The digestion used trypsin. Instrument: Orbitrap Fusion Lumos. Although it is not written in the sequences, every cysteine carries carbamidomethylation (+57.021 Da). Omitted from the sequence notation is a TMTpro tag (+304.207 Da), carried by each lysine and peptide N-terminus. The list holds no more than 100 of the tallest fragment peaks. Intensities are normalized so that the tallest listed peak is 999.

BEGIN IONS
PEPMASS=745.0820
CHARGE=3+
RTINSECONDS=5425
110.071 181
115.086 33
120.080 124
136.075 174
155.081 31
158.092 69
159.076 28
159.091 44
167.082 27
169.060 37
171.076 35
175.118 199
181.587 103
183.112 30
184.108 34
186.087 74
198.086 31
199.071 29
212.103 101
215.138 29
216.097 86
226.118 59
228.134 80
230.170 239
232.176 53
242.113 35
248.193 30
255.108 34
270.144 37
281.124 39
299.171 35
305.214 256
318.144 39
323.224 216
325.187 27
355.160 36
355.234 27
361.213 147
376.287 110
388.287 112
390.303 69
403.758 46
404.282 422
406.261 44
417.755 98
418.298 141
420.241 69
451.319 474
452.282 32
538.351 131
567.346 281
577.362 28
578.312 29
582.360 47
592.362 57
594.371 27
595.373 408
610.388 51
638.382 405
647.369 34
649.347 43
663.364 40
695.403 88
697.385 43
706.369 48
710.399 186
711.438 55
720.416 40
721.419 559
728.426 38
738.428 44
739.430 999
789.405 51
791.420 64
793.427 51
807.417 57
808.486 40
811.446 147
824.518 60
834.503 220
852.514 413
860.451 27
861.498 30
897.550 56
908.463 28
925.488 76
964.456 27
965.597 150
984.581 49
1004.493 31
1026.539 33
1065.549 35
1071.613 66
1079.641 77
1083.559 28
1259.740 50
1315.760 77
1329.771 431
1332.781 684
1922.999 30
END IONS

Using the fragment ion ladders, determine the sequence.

The precursor m/z of 745.0820 at charge 3+ translates to a neutral mass of 2232.224 Da.

y series, reading in from the C-terminus, initial value water plus a proton (19.018):
y1 451.319: +432.301 = K(+304.21)
y2 538.351: +87.032 = S
y3 595.373: +57.022 = G
y4 710.399: +115.026 = D
y5 811.446: +101.047 = T
y6 925.488: +114.042 = N
y7 1026.539: +101.051 = T
y8 1083.559: +57.020 = G
Delta mass, final y ion to intact peptide (MH+): 1149.67 = an open gap

b series, N-terminal residue first, counted from a proton (1.007):
b1 404.282: +403.275 = V with the terminal +304.21
b2 567.346: +163.064 = Y
b3 638.382: +71.036 = A
b4 739.430: +101.048 = T
b5 852.514: +113.084 = L/I
b6 965.597: +113.083 = L/I
b7 1079.641: +114.044 = N

b 1079.641 plus y 1083.559 differs from the neutral mass plus two protons by 71.04 = A

Sequence matched: VYATILNAGTNTDGSK (theoretical mass 2232.225 Da). The ladders do not distinguish L from I.

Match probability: 99%
Annotated peaks: 739.430 -> b4+; 721.419 -> b4-H2O+; 451.319 -> y1+; 404.282 -> b1+; 852.514 -> b5+; 595.373 -> y3+; 638.382 -> b3+; 567.346 -> b2+; 305.214 -> whole tag; 834.503 -> b5-H2O+; 710.399 -> y4+; 136.075 -> imm(Y); 965.597 -> b6+; 811.446 -> y5+; 538.351 -> y2+; 376.287 -> a1+; 216.097 -> int TN; 228.134 -> int LN; 1079.641 -> b7+; 925.488 -> y6+; 186.087 -> int NA; 158.092 -> int NA-CO; 824.518 -> a5+; 711.438 -> a4+; 610.388 -> a3+; 299.171 -> int LNA; 1065.549 -> y8-H2O+; 1026.539 -> y7+; 198.086 -> int TN-H2O; 215.138 -> int TI; 908.463 -> y6-NH3+; 1083.559 -> y8+; 577.362 -> y3-H2O+; 159.076 -> int GT